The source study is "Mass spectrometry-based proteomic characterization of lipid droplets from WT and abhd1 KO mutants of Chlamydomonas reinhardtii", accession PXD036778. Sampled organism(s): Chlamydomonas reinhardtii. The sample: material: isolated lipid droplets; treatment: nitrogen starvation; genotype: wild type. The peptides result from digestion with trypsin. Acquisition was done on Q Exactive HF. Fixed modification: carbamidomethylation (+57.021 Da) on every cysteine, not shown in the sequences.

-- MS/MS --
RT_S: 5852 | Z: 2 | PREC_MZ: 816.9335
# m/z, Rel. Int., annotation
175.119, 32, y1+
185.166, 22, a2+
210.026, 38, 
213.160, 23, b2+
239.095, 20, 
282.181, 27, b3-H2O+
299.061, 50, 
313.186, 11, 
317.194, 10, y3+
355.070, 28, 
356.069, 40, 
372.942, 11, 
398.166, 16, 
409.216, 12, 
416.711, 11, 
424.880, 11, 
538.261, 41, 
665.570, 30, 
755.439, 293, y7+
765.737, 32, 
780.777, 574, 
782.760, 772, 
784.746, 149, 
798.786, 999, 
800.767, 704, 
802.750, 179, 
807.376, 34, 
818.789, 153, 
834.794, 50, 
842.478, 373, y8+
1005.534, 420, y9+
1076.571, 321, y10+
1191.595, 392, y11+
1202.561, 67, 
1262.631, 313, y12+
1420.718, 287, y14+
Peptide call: VLSAADAYSPVLEAAR (confident)
PTMs: none
Molecular formula: C72H117N19O24
Intensity explained: 38%
Cleavages seen: 9 of 15
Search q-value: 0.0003
Protein: ditrans,polycis-polyprenyl diphosphate synthase [(2E,6E)-farnesyldiphosphate specific] (CHLRE_17g699650v5, A0A2K3CNU5)
Protein positions: 172-187
Stretches of unproven order: V1-L2, S3-A4, P10-E13